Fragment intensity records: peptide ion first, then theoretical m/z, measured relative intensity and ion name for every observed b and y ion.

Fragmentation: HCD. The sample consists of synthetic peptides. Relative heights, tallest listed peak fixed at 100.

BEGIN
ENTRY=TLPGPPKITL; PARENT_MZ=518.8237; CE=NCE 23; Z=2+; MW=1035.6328
           m/z  Rel. Int. (%)     Annotation
        132.10              1             y1
        215.14              6             b2
        233.15              1             y2
        312.19              1             b3
        334.72              2          y6^2+
        346.21              1          b7^2+
        363.23              1          y7^2+
        369.21              1             b4
        402.75              1          b8^2+
        411.76            100          y8^2+
        453.28              1          b9^2+
        468.30              1          y9^2+
        474.33              1             y4
        571.38              1             y5
        668.43              2             y6
        691.41              1             b7
        725.46              2             y7
        804.50              1             b8
        822.51             15             y8
        905.55              1             b9
END

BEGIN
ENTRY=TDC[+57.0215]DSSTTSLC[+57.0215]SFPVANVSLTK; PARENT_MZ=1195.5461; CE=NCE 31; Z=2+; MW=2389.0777
           m/z  Rel. Int. (%)     Annotation
        147.11              3             y1
        217.08              4             b2
        248.16             14             y2
        361.24              7             y3
        377.11              7             b3
        448.28             36             y4
        492.14             11             b4
        547.34             14             y5
        579.17             11             b5
        661.39             22             y6
        666.20              6             b6
        732.43             33             y7
        767.25              5             b7
        831.49              3             y8
        868.30              3             b8
        928.55            100             y9
        955.33              2             b9
       1068.42              3            b10
       1075.61             19            y10
       1162.65             26            y11
       1228.45              2            b11
       1315.48              1            b12
       1322.68             40            y12
       1435.76             16            y13
       1462.55              2            b13
       1522.79             21            y14
       1623.84             14            y15
       1724.89              6            y16
       1811.92              3            y17
       1898.95              2            y18
END

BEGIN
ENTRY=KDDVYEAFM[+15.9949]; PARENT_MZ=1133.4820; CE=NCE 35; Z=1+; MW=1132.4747
           m/z  Rel. Int. (%)     Annotation
        166.05             83             y1
        244.13            100             b2
        313.12             88             y2
        359.16            100             b3
        384.16             29             y3
        458.22             78             b4
        513.20              6             y4
        621.29             61             b5
        750.33             73             b6
        821.37             93             b7
        968.44             44             b8
END

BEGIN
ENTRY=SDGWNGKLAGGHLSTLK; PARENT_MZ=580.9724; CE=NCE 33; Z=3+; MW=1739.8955
           m/z  Rel. Int. (%)     Annotation
        147.11             77             y1
        203.07             86             b2
        260.09             31             b3
        260.20             25             y2
        349.71             22          y6^2+
        361.24             13             y3
        378.22             18          y7^2+
        406.73             26          y8^2+
        442.25             24          y9^2+
        446.17              5             b4
        448.28             46             y4
        498.80             13         y10^2+
        560.21              6             b5
        561.36             48             y5
        562.84             23         y11^2+
        590.78             25         b12^2+
        591.35             39         y12^2+
        647.32             19         b13^2+
        648.38             98         y13^2+
        690.84              5         b14^2+
        698.42             15             y6
        741.41             24         y14^2+
        745.33              6             b7
        755.44             16             y7
        769.93             55         y15^2+
        797.90              4         b16^2+
        812.46             89             y8
        827.44             20         y16^2+
        858.41             11             b8
        883.50            100             y9
        996.58             68            y10
       1043.49              4            b11
       1181.70              4            y12
END

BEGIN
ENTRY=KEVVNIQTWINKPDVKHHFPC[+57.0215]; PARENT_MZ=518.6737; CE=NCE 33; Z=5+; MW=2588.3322
           m/z  Rel. Int. (%)     Annotation
        179.05             34             y1
        228.64              1          b4^2+
        258.14              7             b2
        276.10            100             y2
        285.67              2          b5^2+
        342.21              2          b6^2+
        349.15              2          y5^2+
        357.21             31             b3
        379.52              1          y9^3+
        413.19              2          y6^2+
        423.17             10             y3
        456.28             20             b4
        460.23              2         y11^3+
        462.73             17          y7^2+
        497.92              3         y12^3+
        520.24              1          y8^2+
        559.95              4         y13^3+
        560.23              2             y4
        568.77              8          y9^2+
        570.32             24             b5
        593.63              5         y14^3+
        632.82              4         y10^2+
        636.32              1         y15^3+
        683.41              9             b6
        689.84              9         y11^2+
        697.29              4             y5
        746.38             11         y12^2+
        825.38              2             y6
        833.45              2         b14^2+
        839.42              3         y13^2+
        889.94              2         y14^2+
        924.45              1             y7
       1136.53              5             y9
END